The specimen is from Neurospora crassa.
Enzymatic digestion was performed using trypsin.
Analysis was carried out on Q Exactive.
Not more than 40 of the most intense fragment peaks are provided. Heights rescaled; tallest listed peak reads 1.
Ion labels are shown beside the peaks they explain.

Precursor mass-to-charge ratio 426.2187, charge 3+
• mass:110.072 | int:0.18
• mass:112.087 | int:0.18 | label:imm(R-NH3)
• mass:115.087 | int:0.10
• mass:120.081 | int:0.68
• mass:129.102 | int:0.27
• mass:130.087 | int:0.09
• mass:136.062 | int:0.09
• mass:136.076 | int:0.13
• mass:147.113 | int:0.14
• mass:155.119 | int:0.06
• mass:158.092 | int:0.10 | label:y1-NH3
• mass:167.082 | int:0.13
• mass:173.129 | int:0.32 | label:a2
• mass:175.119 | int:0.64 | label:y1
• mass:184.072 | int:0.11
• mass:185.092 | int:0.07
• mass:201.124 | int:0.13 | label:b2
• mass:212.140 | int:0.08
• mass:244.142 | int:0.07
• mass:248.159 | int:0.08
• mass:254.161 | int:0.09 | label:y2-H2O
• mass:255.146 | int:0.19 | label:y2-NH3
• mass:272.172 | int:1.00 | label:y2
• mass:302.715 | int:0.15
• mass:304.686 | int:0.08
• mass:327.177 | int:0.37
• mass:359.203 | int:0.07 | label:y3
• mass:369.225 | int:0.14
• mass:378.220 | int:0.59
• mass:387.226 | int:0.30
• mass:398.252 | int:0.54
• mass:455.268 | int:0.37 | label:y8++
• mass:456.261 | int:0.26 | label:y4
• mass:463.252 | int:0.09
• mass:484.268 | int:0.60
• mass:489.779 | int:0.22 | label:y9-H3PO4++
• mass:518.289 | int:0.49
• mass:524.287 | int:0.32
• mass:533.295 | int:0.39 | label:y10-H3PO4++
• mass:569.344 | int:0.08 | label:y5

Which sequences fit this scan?
LSS[+79.9663]PSRIPSPR (prob. 99%)